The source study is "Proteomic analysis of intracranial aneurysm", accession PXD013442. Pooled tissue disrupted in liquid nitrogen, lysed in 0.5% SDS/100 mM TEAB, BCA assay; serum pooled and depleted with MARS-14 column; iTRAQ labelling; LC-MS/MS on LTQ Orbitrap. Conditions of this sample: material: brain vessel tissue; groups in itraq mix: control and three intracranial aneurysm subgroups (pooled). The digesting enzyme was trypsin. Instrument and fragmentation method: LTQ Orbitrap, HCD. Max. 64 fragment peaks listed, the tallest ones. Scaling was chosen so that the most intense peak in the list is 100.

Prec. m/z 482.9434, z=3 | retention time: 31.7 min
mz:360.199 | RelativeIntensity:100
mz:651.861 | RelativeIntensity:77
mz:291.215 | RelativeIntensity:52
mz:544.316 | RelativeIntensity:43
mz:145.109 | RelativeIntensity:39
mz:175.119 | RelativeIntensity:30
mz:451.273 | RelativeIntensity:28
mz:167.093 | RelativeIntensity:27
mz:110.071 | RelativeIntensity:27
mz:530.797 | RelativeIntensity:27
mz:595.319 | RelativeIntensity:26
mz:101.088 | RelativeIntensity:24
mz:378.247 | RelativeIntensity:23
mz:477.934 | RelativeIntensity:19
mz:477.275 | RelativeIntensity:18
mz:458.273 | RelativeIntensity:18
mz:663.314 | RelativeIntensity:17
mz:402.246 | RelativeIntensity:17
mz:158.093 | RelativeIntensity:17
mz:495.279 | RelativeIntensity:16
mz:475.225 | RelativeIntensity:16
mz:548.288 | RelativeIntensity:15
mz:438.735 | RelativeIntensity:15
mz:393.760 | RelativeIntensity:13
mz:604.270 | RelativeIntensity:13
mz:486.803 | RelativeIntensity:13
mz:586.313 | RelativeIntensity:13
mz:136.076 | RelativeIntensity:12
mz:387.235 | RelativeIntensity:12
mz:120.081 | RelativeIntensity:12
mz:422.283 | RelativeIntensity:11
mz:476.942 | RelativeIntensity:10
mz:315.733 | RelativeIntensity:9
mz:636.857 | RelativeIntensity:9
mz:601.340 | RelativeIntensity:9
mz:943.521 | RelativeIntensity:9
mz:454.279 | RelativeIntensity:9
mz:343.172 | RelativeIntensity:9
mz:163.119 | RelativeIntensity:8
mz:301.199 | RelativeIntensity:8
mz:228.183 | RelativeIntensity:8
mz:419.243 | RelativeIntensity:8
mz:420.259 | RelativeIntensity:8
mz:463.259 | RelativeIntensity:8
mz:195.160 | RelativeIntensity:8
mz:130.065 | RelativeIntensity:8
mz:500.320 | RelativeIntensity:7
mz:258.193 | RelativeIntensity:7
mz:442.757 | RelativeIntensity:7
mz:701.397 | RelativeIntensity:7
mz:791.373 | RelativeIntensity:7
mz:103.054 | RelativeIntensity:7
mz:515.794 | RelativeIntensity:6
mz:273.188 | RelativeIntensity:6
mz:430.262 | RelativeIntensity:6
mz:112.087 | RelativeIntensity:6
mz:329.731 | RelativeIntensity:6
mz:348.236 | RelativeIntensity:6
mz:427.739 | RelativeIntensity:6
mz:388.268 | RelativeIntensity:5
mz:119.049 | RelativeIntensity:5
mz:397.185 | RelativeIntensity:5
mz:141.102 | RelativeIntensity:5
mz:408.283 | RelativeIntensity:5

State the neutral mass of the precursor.
Evaluating 3 × (m/z − 1.00728) gives 1445.808 Da.

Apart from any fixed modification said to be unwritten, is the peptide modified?
Yes, specifically an iTRAQ 4-plex tag on the N-terminus, an iTRAQ 4-plex tag on K5 and deamidation on N7.

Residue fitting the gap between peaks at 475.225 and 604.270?
The separation is 129.045, consistent with glutamate (E) at residue mass 129.043.

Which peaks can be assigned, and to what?
175.119 y1
360.199 y4
475.225 y5
604.270 y6
438.735 y7++
495.279 y8++
530.797 y9++
595.319 y10++
258.193 b1
387.235 b2
458.273 b3
422.283 b5++
486.803 b6++
544.316 b7++
601.340 b9++
636.857 b10++
158.093 y1-NH3
343.172 y4-NH3
586.313 y10-H2O++
476.942 prec-H2O+++
402.246 internal K(itraq4)E
112.087 imm R-NH3
145.109 tag ion

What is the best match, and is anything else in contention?
#1 (itraq4)-LEALK(itraq4)EN(deam)GGAR: 0.99

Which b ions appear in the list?
b1, b2, b3, b5, b6, b7, b9 and b10.